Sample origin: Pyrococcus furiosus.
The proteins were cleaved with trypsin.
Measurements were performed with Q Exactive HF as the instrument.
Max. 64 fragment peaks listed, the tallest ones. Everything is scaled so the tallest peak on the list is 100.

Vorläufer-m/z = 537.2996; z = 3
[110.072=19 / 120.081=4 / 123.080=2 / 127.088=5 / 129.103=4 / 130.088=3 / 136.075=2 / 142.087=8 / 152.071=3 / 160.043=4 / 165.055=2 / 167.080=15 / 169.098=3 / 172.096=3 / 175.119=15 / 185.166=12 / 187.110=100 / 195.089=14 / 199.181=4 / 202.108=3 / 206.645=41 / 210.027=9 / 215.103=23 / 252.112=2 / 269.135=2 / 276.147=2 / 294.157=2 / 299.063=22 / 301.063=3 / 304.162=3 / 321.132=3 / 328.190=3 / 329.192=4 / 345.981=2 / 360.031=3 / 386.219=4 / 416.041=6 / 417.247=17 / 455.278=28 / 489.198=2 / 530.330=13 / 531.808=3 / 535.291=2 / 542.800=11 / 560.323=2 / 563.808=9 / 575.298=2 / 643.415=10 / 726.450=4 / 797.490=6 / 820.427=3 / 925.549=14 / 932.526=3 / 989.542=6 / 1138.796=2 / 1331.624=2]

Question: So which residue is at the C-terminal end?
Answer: Arginine, written R.

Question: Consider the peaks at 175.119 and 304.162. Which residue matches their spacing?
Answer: The separation is 129.043, consistent with glutamate (E) at residue mass 129.043.

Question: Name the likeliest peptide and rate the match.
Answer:
1) DVLVGHGAAM(ox)LLIER	0.99

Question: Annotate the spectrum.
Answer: 110.072 = H immonium, 175.119 = y(1), 187.110 = a(2), 195.089 = int(GH), 215.103 = b(2), 252.112 = int(GHG), 294.157 = int(VGH), 304.162 = y(2), 328.190 = b(3), 417.247 = y(3), 530.330 = y(4), 531.808 = y(10)-CH4SO^2, 563.808 = y(10)^2, 643.415 = y(5), 726.450 = y(6)-CH4SO, 797.490 = y(7)-CH4SO, 820.427 = b(9), 925.549 = y(9)-CH4SO, 932.526 = y(8), 989.542 = y(9)